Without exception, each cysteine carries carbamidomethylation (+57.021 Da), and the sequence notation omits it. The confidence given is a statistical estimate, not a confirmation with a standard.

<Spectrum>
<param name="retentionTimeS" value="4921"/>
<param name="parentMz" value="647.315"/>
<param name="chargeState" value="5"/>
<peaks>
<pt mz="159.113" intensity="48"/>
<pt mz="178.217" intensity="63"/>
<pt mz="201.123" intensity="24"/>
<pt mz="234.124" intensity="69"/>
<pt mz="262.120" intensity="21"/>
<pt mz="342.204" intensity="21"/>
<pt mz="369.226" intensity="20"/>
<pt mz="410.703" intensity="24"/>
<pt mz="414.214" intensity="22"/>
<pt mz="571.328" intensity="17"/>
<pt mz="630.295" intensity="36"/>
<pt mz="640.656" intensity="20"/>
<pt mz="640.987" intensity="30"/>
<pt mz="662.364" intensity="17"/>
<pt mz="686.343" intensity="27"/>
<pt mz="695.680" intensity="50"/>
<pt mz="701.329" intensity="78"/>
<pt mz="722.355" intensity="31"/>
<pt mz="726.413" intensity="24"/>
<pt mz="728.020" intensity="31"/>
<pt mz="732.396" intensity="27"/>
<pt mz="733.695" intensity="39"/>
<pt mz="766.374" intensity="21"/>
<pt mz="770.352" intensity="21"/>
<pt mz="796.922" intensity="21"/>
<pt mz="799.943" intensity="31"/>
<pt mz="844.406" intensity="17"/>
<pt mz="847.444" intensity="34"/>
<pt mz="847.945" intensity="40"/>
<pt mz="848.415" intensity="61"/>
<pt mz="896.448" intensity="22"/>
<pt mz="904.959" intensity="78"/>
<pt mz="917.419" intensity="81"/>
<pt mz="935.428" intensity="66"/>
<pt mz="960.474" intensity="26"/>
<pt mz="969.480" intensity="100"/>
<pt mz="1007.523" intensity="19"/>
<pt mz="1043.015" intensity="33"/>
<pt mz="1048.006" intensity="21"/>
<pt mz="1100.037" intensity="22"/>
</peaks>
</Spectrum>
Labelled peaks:
y6	766.374
y8 +QI	1007.523
y12++	732.396
y13++ +E	796.922
y14++ +T	847.444
y15++ +D	904.959
y16++ +E	969.480
y17++ +F	1043.015
y17+++	695.680
y18++ +N	1100.037
y18+++	733.695
b3 +LYH	414.214
b5 +SE	630.295
b6 +A	701.329
b8 +FS	935.428
b13++	770.352
y15-NH3++	896.448
y16-H2O++	960.474
b8-H2O	917.419
int(NF-CO)	234.124
int(NF)	262.120
y14++ M+1	847.945
ID: LYHSEAFSVNFEDTEEAKKQINNYVEK - near certain
Modifications: none
Calculated mass: 3231.5360 Da
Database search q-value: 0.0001
Order not fixed by the main ion series: L1-H3, S4-E5, F7-S8, E16-K19, Q20-I21, N22-K27

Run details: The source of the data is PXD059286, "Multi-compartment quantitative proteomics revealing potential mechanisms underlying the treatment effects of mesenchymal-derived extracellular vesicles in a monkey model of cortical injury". The origin of the sample is Macaca mulatta. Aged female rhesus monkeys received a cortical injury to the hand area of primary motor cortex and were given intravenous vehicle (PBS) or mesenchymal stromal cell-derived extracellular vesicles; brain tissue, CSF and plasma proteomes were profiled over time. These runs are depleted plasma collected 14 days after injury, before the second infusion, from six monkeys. Experimental condition: material: depleted plasma; health: cortical injury of primary motor cortex; time: 14 days after injury (before second infusion). The protease used was trypsin. Instrument and fragmentation method: Orbitrap Fusion Lumos, HCD.